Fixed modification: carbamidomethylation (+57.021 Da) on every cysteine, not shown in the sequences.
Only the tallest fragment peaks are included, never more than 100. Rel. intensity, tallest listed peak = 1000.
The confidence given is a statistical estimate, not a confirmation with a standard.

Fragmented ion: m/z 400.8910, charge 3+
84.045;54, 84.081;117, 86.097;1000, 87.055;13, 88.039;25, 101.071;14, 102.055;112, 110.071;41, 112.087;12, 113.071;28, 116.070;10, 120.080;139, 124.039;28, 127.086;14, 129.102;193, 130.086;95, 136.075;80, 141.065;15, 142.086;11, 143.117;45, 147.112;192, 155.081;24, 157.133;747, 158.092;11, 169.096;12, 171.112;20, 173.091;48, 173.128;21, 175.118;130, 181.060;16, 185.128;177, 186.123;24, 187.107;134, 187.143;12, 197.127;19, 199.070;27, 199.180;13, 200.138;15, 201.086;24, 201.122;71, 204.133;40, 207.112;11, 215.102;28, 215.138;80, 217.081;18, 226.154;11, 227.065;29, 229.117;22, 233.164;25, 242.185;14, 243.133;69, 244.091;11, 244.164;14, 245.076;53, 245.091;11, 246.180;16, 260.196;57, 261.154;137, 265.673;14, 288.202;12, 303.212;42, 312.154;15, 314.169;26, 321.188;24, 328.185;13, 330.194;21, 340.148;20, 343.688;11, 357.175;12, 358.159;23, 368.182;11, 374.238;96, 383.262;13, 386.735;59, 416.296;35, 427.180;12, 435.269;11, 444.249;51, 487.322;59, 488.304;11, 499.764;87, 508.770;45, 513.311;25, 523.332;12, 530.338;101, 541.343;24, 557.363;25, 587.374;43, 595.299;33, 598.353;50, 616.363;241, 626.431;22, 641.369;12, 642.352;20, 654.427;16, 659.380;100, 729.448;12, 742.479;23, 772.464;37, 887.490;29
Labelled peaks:
ion	m/z
y1 +R	175.118
y2 +K	303.212
y3 +L	416.296
y4 +N	530.338
y4^2	265.673
y5 +E	659.380
y5^2	330.194
y6 +L	772.464
y6^2	386.735
y7 +D	887.490
y7^2	444.249
y8^2 +E	508.770
b2 +AL	185.128
b3 +E	314.169
y1-NH3	158.092
y3-NH3^2	200.138
y4-NH3	513.311
y5-H2O	641.369
y5-NH3	642.352
y5-H2O^2	321.188
y8-H2O^2	499.764
a2	157.133
internal DL-CO	201.122
internal LE-CO	215.138
internal ED-CO	217.081
internal ED-H2O	227.065
internal DL	229.117
internal LK	242.185
internal LE	243.133
internal EN	244.091
internal ED	245.076
internal LED-H2O	340.148
internal LEN	357.175
internal LED	358.159
imm E-H2O	84.045
imm K-NH3	84.081
imm L/I	86.097
imm N	87.055
imm D	88.039
imm E	102.055
imm R-NH3	112.087
Candidate: ALEDLENLKR (prob. 0.99)
PTMs: none; Formula: C51H89N15O18; Monoisotopic mass: 1199.6510 Da; Mass error: +0.1 ppm; Explained intensity: 60%; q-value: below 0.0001; From protein: Plectin b (LOC115567390, A0A671WSJ2)

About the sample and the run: The sample comes from Sparus aurata. Conditions of this sample: material: skin mucus; treatment: hypoxia. Digestion of the proteins employed trypsin. Instrument: Q Exactive.